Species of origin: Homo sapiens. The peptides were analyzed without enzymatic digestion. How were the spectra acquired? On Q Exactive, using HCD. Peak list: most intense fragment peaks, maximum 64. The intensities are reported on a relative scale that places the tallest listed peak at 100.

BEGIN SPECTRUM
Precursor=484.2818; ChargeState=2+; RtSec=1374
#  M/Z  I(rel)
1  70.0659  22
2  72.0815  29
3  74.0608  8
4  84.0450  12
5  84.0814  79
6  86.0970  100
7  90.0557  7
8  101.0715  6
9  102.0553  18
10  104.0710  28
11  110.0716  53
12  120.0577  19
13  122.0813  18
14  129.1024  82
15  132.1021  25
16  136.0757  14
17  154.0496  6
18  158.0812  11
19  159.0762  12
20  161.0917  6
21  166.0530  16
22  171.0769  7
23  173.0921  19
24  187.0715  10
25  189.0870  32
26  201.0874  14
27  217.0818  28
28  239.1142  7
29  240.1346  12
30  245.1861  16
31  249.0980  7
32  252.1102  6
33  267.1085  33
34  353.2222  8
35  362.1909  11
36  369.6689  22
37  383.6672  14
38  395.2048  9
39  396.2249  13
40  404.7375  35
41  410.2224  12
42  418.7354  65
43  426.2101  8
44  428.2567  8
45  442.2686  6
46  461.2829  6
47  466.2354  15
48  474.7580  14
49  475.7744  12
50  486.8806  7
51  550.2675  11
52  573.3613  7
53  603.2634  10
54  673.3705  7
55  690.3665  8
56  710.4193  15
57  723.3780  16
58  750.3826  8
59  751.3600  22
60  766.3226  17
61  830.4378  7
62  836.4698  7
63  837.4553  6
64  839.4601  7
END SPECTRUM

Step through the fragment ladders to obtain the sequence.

Precursor m/z 484.2818 at 2+ works out to 966.549 Da neutral mass.

The y ladder begins at 19.018 (water plus a proton) and is read from the C-terminus:
y1 132.1021: +113.0843 = L/I
y2 245.1861: +113.0840 = L/I
y ion 573.3613: +328.1752 = residues left unassigned
y ion 710.4193: +137.0580 = H
y ion 839.4601: +129.0408 = E
MH+ - last y ion: 128.10 = K

Reading the b ions from the N-terminus, with a proton (1.007) as the start:
b ion 395.2048: +394.1975 = residues left unassigned
b ion 723.3780: +328.1732 = residues left unassigned
b ion 836.4698: +113.0918 = L/I
Step from the last b ion to MH+ less water: 113.08 = L/I

These singly charged ions give only part of the sequence: KEH(328.1732 Da)LL. Any L could be I.

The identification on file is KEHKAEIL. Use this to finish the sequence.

KAE accounts for the 328.1732 gap (calc. 328.175).
Its calculated mass is 966.550 Da, and the precursor gives 966.549.

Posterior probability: 99%
What each peak is:
  86.0970 immonium L/I
  84.0814 immonium K-NH3
  418.7354 b7²⁺
  110.0716 immonium H
  132.1021 y1
  102.0553 immonium E
  723.3780 b6
  245.1861 y2
  710.4193 y6
  475.7744 prec-NH3²⁺
  240.1346 b2-H2O
  84.0450 immonium E-H2O
  410.2224 b7-NH3²⁺
  362.1909 b6²⁺
  395.2048 b3
  839.4601 y7
  836.4698 b7
  573.3613 y5
  442.2686 KAEI internal